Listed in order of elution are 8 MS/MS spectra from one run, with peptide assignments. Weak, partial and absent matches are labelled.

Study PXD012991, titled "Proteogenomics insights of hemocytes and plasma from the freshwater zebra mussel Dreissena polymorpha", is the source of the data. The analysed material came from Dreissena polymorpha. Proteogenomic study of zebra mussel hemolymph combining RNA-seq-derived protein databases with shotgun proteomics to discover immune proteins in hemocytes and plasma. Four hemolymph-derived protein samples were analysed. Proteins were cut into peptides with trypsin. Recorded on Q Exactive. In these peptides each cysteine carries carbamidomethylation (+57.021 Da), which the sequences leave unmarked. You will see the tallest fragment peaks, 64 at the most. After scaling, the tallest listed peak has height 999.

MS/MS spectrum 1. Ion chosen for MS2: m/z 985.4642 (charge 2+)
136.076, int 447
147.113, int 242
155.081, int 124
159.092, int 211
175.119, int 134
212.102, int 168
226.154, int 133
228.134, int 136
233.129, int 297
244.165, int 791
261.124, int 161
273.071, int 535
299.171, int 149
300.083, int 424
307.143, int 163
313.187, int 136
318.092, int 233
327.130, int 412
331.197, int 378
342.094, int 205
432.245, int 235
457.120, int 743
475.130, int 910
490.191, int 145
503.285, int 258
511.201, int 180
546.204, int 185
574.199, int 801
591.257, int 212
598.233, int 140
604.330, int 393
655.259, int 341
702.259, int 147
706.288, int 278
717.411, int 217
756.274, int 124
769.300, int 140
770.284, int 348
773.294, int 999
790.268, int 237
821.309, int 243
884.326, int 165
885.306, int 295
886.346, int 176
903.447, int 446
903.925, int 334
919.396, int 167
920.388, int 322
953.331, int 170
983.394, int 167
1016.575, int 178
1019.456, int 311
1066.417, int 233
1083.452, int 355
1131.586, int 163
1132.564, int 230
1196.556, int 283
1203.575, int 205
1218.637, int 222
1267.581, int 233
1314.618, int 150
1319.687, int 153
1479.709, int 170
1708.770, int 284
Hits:
1. YPGGDCTSDIWLTATSPK picked at isotope +1 (0.90)
Identified fragments: 147.113 (y1 +K) | 244.165 (y2 +P) | 331.197 (y3 +S) | 432.245 (y4 +T) | 503.285 (y5 +A) | 604.330 (y6 +T) | 717.411 (y7 +L) | 1016.575 (y9 +IW) | 1131.586 (y10 +D) | 1218.637 (y11 +S) | 1319.687 (y12 +T) | 1479.709 (y13 +C) | 1708.770 (y16 +GGD) | 261.124 (b2 +YP) | 490.191 (b5 +GGD) | 953.331 (b9) | 1066.417 (b10 +I) | 226.154 (y2-18) | 313.187 (y3-18) | 233.129 (a2) | 212.102 (int. PGG) | 327.130 (int. PGGD) | 136.076 (immonium Y) | 159.092 (immonium W)

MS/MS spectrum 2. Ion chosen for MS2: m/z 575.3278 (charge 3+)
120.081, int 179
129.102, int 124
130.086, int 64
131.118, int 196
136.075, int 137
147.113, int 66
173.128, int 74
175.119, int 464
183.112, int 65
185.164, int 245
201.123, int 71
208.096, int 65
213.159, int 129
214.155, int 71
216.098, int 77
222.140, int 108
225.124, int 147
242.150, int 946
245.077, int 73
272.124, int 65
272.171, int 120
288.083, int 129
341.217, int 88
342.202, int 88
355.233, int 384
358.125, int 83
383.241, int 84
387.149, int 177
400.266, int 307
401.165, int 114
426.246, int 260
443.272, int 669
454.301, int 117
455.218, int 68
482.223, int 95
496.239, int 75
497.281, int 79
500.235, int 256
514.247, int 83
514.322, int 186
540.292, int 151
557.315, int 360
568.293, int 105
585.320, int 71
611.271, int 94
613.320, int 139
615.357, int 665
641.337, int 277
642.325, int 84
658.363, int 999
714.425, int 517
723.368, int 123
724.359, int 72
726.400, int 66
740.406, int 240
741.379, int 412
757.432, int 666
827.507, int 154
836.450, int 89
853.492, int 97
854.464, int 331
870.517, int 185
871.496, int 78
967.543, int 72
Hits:
1. IQIVGDDLLVTNPK[+43.0058]R (0.90)
Identified fragments: 175.119 (y1 +R) | 443.272 (y3 +PK[+43.0058]) | 222.140 (y3^2+) | 557.315 (y4 +N) | 658.363 (y5 +T) | 757.432 (y6 +V) | 870.517 (y7 +L) | 242.150 (b2 +IQ) | 355.233 (b3 +I) | 454.301 (b4 +V) | 741.379 (b7 +GDD) | 854.464 (b8 +L) | 967.543 (b9 +L) | 426.246 (y3-17) | 540.292 (y4-17) | 641.337 (y5-17) | 740.406 (y6-17) | 853.492 (y7-17) | 225.124 (b2-17) | 723.368 (b7-18) | 836.450 (b8-18) | 214.155 (a2) | 173.128 (int. VT-28) | 183.112 (int. VT-18) | 185.164 (int. IV-28) | 201.123 (int. VT) | 213.159 (int. IV) | 216.098 (int. TN) | 272.124 (int. VGD) | 288.083 (int. GDD) | 341.217 (int. QIV) | 342.202 (int. DLL) | 387.149 (int. VGDD) | 401.165 (int. GDDL)

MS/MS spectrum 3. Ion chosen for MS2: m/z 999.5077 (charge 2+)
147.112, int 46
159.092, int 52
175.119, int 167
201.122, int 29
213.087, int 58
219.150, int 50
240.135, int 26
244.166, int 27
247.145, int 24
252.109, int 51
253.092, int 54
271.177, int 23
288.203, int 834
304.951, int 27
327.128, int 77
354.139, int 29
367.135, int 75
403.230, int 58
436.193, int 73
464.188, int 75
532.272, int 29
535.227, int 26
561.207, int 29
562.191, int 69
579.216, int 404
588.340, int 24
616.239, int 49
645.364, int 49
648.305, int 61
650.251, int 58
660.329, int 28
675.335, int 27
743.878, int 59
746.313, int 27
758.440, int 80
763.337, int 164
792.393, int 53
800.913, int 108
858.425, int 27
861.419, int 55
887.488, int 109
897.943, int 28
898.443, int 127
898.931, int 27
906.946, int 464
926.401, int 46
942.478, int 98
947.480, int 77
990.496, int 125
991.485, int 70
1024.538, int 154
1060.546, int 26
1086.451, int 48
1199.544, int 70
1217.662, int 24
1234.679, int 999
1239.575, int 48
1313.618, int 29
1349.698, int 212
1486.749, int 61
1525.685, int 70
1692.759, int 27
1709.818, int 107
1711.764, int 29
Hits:
1. IAPDNHDPLHELLEDLR picked at isotope +1 (0.99)
Identified fragments: 175.119 (y1 +R) | 288.203 (y2 +L) | 403.230 (y3 +D) | 532.272 (y4 +E) | 645.364 (y5 +L) | 758.440 (y6 +L) | 887.488 (y7 +E) | 1024.538 (y8 +H) | 1234.679 (y10 +PL) | 1349.698 (y11 +D) | 1486.749 (y12 +H) | 743.878 (y12^2+) | 800.913 (y13^2+ +N) | 858.425 (y14^2+ +D) | 906.946 (y15^2+ +P) | 942.478 (y16^2+ +A) | 648.305 (b6) | 763.337 (b7 +D) | 1239.575 (b11) | 1709.818 (b15) | 271.177 (y2-17) | 1217.662 (y10-17) | 792.393 (y13-17^2+) | 897.943 (y15-18^2+) | 898.443 (y15-17^2+) | 746.313 (b7-17) | 1692.759 (b15-17) | 990.496 (prec-17^2+) | 213.087 (int. PD) | 252.109 (int. NH) | 253.092 (int. HD) | 327.128 (int. PDN) | 367.135 (int. DNH) | 464.188 (int. PDNH) | 579.216 (int. PDNHD)

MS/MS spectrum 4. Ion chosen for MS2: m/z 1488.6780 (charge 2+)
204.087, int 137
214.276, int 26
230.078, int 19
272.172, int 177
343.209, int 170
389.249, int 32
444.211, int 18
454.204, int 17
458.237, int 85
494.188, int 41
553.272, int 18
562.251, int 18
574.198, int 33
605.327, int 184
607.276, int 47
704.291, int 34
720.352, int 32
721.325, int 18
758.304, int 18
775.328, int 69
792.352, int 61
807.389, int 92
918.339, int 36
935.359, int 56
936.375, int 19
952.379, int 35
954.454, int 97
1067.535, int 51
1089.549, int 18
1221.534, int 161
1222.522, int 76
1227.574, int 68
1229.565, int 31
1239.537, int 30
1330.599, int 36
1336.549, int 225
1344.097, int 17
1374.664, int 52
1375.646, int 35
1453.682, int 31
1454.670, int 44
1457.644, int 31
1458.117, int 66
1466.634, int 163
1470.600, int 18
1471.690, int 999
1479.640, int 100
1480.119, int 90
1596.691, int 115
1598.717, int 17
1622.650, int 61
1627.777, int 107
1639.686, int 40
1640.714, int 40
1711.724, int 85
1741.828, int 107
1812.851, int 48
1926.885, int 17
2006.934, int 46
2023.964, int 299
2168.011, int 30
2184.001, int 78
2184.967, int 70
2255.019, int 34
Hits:
1. YTDNLNACPNANGVPFCLFSDSETLR picked at isotope +1 (0.99)
Identified fragments: 389.249 (y3 +TLR) | 605.327 (y5 +SE) | 720.352 (y6 +D) | 807.389 (y7 +S) | 954.454 (y8 +F) | 1067.535 (y9 +L) | 1227.574 (y10 +C) | 1471.690 (y12 +PF) | 1627.777 (y14 +GV) | 1741.828 (y15 +N) | 1812.851 (y16 +A) | 1926.885 (y17 +N) | 2023.964 (y18 +P) | 2184.001 (y19 +C) | 2255.019 (y20 +A) | 494.188 (b4) | 607.276 (b5 +L) | 721.325 (b6 +N) | 792.352 (b7 +A) | 952.379 (b8 +C) | 1453.682 (y12-18) | 1454.670 (y12-17) | 2006.934 (y18-17) | 704.291 (b6-17) | 775.328 (b7-17) | 935.359 (b8-17) | 1479.640 (prec-17^2+) | 230.078 (int. DN) | 444.211 (int. TDNL) | 454.204 (int. PNANG) | 553.272 (int. PNANGV)

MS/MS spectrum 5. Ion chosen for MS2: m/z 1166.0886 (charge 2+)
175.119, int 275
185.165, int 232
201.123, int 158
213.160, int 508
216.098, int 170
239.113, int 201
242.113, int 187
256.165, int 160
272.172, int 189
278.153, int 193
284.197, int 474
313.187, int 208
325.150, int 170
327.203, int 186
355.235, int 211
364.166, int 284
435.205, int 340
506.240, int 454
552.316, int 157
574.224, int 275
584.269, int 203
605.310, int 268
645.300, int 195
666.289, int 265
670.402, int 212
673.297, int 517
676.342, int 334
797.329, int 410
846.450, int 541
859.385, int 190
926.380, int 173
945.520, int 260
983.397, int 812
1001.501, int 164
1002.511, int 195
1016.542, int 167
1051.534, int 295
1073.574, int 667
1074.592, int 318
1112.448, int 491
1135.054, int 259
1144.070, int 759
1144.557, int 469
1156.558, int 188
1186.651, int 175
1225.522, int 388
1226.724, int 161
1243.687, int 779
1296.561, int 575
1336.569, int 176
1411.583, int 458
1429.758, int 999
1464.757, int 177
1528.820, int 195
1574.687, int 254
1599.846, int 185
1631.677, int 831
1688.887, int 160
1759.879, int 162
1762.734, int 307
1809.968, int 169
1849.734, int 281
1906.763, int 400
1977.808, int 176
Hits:
1. VEPGSTCAVWGLGAVGLAVAAGCK picked at isotope +1 (0.99)
Identified fragments: 364.166 (y3 +GCK) | 435.205 (y4 +A) | 506.240 (y5 +A) | 605.310 (y6 +V) | 676.342 (y7 +A) | 846.450 (y9 +GL) | 945.520 (y10 +V) | 1016.542 (y11 +A) | 1073.574 (y12 +G) | 1186.651 (y13 +L) | 1243.687 (y14 +G) | 1429.758 (y15 +W) | 1528.820 (y16 +V) | 1599.846 (y17 +A) | 1759.879 (y18 +C) | 1051.534 (y22^2+) | 201.123 (a2) | 1156.558 (prec-18^2+) | 242.113 (int. PGS) | 284.197 (int. LAV) | 313.187 (int. AVAA) | 355.235 (int. LAVA) | 574.224 (int. PGSTCA)

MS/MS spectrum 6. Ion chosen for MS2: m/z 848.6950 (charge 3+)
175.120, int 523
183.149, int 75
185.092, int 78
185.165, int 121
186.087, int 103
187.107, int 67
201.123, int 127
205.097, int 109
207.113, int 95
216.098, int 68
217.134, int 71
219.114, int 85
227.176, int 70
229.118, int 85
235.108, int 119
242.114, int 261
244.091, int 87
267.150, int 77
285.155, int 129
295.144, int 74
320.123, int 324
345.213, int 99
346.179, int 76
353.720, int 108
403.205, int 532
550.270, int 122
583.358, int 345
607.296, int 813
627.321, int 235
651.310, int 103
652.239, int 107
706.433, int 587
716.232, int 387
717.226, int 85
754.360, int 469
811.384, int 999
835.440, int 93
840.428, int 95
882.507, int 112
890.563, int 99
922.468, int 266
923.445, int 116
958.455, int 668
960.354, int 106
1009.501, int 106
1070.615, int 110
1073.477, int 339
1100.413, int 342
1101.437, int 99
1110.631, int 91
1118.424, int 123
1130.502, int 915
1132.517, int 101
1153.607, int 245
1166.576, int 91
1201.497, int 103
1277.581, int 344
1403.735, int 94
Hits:
1. SDM[+15.9949]GGHDPFASFFGDFGFGFGGGGR picked at isotope +2 (0.98)
Identified fragments: 175.120 (y1 +R) | 346.179 (y4 +GGG) | 403.205 (y5 +G) | 550.270 (y6 +F) | 607.296 (y7 +G) | 754.360 (y8 +F) | 811.384 (y9 +G) | 958.455 (y10 +F) | 1073.477 (y11 +D) | 1130.502 (y12 +G) | 1277.581 (y13 +F) | 716.232 (b7) | 960.354 (b9 +PF) | 1118.424 (b11 +AS) | 1100.413 (b11-18) | 1201.497 (b12-64) | 205.097 (int. FG) | 207.113 (int. SF-28) | 219.114 (int. FA) | 235.108 (int. SF) | 267.150 (int. FF-28) | 295.144 (int. FF) | 320.123 (int. FGD)

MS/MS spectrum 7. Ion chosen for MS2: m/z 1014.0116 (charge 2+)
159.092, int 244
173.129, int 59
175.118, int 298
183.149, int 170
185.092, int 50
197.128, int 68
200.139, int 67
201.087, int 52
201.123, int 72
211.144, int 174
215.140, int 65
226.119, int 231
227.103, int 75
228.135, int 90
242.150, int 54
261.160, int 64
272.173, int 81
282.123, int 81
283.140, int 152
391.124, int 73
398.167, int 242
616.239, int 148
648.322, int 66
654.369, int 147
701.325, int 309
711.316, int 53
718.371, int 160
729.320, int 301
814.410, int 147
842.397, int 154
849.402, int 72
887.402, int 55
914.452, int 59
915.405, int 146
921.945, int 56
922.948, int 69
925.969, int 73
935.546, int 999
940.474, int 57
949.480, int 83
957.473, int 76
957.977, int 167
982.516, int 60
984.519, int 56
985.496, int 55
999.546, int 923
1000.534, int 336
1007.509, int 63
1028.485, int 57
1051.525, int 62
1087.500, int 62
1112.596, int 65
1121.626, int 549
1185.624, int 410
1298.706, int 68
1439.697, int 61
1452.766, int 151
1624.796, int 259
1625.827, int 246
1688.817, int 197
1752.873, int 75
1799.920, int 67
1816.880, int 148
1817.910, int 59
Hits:
1. IPQGDW[+31.9898]IWPAIWM[+15.9949]LPR (0.85)
Identified fragments: 175.118 (y1 +R) | 272.173 (y2 +P) | 718.371 (y5 +WM[+15.9949]L) | 999.546 (y8 +PAI) | 1185.624 (y9 +W) | 1298.706 (y10 +I) | 1688.817 (y13 +GDW[+31.9898]) | 1816.880 (y14 +Q) | 957.473 (y15^2+ +P) | 211.144 (b2 +IP) | 729.320 (b6) | 842.397 (b7 +I) | 1028.485 (b8 +W) | 654.369 (y5-64) | 935.546 (y8-64) | 982.516 (y8-17) | 1121.626 (y9-64) | 711.316 (b6-18) | 183.149 (a2) | 701.325 (a6) | 814.410 (a7) | 283.140 (int. PQG) | 391.124 (int. GDW[+31.9898]) | 398.167 (int. PQGD) | 616.239 (int. PQGDW[+31.9898]) | 159.092 (immonium W) | 957.977 (y15^2+ M+1)

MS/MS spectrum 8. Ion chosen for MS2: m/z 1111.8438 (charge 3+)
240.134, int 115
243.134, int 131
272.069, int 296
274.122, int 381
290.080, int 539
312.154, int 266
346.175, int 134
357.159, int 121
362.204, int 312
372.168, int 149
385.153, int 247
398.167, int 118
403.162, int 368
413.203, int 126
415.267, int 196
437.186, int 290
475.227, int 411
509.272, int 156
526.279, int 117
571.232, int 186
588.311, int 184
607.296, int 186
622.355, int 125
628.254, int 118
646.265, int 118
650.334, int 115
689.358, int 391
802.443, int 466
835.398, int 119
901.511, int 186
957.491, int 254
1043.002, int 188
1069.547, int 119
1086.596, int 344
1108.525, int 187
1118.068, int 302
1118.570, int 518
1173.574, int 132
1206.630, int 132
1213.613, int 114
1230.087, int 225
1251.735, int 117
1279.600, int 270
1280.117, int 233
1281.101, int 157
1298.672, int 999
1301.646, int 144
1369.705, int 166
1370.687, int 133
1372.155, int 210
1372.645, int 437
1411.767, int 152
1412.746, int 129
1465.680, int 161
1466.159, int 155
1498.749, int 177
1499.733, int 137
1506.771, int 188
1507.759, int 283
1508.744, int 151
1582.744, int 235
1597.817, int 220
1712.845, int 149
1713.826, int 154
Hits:
1. ECLWGQ[+0.9840]VNEMGDSIDVEYGRLEELFSQK picked at isotope +1 (0.70)
2. ECLWGQVN[+0.9840]EMGDSIDVEYGRLEELFSQK picked at isotope +1 (0.15)
Identified fragments (top candidate): 362.204 (y3 +SQK) | 509.272 (y4 +F) | 622.355 (y5 +L) | 1206.630 (y10) | 1369.705 (y11 +Y) | 1498.749 (y12 +E) | 1597.817 (y13 +V) | 1712.845 (y14 +D) | 1043.002 (y18^2+) | 1108.525 (y19^2+ +M) | 1230.087 (y21^2+ +NE) | 1279.600 (y22^2+ +V) | 1372.645 (y24^2+ +GQ[+0.9840]) | 1465.680 (y25^2+ +W) | 290.080 (b2 +EC) | 403.162 (b3 +L) | 646.265 (b5 +WG) | 272.069 (b2-18) | 385.153 (b3-18) | 571.232 (b4-18) | 628.254 (b5-18)